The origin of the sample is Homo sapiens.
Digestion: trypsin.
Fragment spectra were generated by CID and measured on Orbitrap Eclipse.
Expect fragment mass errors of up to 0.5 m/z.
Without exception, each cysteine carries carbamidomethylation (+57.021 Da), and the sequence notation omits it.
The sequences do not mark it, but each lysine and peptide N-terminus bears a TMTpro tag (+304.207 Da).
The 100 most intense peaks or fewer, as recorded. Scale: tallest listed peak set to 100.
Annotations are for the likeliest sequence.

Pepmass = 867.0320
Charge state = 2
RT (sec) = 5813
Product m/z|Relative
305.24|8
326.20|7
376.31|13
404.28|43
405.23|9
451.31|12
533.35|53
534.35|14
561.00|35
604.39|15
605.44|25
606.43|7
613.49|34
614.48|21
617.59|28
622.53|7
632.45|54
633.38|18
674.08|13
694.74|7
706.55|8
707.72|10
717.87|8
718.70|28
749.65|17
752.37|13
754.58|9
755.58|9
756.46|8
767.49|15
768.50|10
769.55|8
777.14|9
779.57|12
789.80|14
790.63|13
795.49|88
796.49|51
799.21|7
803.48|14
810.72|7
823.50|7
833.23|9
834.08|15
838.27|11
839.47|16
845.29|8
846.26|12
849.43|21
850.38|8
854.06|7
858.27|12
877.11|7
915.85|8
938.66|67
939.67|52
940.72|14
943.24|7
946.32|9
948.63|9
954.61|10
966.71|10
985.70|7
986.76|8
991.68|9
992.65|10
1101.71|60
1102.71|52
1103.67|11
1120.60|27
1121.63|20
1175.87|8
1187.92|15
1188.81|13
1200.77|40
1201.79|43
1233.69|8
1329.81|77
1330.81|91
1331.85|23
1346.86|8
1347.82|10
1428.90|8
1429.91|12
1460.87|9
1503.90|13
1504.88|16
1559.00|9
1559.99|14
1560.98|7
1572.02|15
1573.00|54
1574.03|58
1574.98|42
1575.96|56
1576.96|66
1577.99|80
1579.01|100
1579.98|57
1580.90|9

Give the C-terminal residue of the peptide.
R (arginine).

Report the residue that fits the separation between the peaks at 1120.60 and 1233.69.
The step is 113.09; leucine or isoleucine (L/I) has residue mass 113.08 and matches it.

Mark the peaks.
ion	m/z
a1	376.31
b1	404.28
b1 isotope	405.23
b2	533.35
b2 isotope	534.35
a3	604.39
y5	613.49
b3	632.45
b3 isotope	633.38
a4	767.49
b4	795.49
b4 isotope	796.49
y7-H2O	823.50
precursor-H2O++	858.27
y8	938.66
b6	991.68
y9	1101.71
y9 isotope	1102.71
b7	1120.60
b7 isotope	1121.63
y10	1200.77
b8	1233.69
y11	1329.81
b9	1346.86
b11	1559.00

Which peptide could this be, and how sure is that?
VEVYPVELLLVR (prob. 0.99)